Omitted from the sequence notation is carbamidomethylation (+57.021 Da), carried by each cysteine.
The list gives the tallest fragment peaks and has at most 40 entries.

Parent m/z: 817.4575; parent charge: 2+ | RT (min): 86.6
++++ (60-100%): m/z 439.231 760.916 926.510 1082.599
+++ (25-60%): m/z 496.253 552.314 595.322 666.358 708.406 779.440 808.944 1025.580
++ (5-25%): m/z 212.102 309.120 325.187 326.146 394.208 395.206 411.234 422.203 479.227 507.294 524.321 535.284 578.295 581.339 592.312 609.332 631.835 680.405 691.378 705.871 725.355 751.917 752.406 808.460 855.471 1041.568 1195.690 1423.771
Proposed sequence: LPNNLGVFLGLTGYR (99%)
PTMs: none
Chemical formula: C76H120N20O20
Monoisotopic mass: 1632.8988 Da
Mass error: +1.0 ppm
Intensity explained: 92%
Bond coverage: 12 of 14
Residues whose order the peaks leave open: G13-R15
Fragment assignments: PN internal 212.10, b3 325.19, PNN internal 326.15, y3 395.21, a4 411.23, b4-NH3 422.20, b4 439.23, y4-NH3 479.23, y4 496.25, a5 524.32, b5-NH3 535.28, b5 552.31, a6 581.34, b6-NH3 592.31, PNNLGV internal 595.32, b6 609.33, y6 666.36, a7 680.41, b7-NH3 691.38, b7 708.41, y14-H2O++ 751.92, y14-NH3++ 752.41, y14++ 760.92, y7 779.44, p-H2O++ 808.46, p-NH3++ 808.94, b8 855.47, y8 926.51, b10 1025.58, y10 1082.60, y11 1195.69, y13 1423.77

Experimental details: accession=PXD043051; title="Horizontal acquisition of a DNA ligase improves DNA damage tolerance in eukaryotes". Organism: Adineta vaga. Enzyme: trypsin. The instrument used was timsTOF Pro.